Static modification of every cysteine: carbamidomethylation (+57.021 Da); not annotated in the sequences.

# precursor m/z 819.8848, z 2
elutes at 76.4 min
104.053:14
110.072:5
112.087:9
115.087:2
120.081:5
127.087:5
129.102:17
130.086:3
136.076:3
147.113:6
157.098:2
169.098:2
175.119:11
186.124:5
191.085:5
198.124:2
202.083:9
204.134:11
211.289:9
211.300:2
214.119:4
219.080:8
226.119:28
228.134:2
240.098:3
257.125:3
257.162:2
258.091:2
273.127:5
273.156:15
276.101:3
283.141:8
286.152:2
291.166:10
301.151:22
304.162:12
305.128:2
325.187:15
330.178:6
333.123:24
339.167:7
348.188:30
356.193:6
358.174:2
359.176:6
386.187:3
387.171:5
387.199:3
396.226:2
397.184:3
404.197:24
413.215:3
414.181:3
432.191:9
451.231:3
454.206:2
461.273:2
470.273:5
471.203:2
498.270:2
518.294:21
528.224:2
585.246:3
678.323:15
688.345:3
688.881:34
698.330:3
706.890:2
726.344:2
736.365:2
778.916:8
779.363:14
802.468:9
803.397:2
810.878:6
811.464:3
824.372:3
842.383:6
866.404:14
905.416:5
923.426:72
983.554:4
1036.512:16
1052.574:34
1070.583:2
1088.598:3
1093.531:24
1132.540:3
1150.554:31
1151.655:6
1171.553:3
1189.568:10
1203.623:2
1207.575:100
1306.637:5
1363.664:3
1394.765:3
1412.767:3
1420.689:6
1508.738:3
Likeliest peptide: MSGGVGGGLGSTCGLGSGK
Probability correct: 0.99
PTMs: only the fixed ones
Elemental formula: C64H111N21O25S2
Precursor error: +3.0 ppm
Matched intensity: 64%
Backbone bonds with an ion: 16 of 18
Source protein: Keratin, type II cytoskeletal 78 (KRT78, Q8N1N4)
Peak labels:
m/z 147.113: y1
m/z 204.134: y2
m/z 291.166: y3
m/z 348.188: y4
m/z 461.273: y5
m/z 518.294: y6
m/z 678.323: y7
m/z 866.404: y9
m/z 923.426: y10
m/z 1036.512: y11
m/z 1093.531: y12
m/z 1150.554: y13
m/z 1207.575: y14
m/z 1306.637: y15
m/z 1363.664: y16
m/z 1420.689: y17
m/z 219.080: b2
m/z 276.101: b3
m/z 333.123: b4
m/z 432.191: b5
m/z 129.102: y1-H2O
m/z 130.086: y1-NH3
m/z 186.124: y2-H2O
m/z 273.156: y3-H2O
m/z 330.178: y4-H2O
m/z 905.416: y10-H2O
m/z 1132.540: y13-H2O
m/z 1189.568: y14-H2O
m/z 258.091: b3-H2O
m/z 414.181: b5-H2O
m/z 471.203: b6-H2O
m/z 528.224: b7-H2O
m/z 585.246: b8-H2O
m/z 698.330: b9-H2O
m/z 842.383: b11-H2O
m/z 191.085: a2
m/z 305.128: a4
m/z 404.197: a5
m/z 810.878: precursor-H2O++
m/z 157.098: GV internal
m/z 202.083: SGG internal
m/z 214.119: GGV internal
m/z 228.134: GGL internal
m/z 301.151: SGGV internal
m/z 104.053: M immonium

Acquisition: Sampled organism(s): Homo sapiens. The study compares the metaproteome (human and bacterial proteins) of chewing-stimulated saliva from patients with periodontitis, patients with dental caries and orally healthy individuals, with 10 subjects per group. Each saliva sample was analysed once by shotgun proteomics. Sample conditions: material: stimulated saliva; extract: LysC and trypsin digest; method: nano-LC C18 reversed phase, Q Exactive HF, top12 DDA HCD. Spectra were acquired by HCD fragmentation.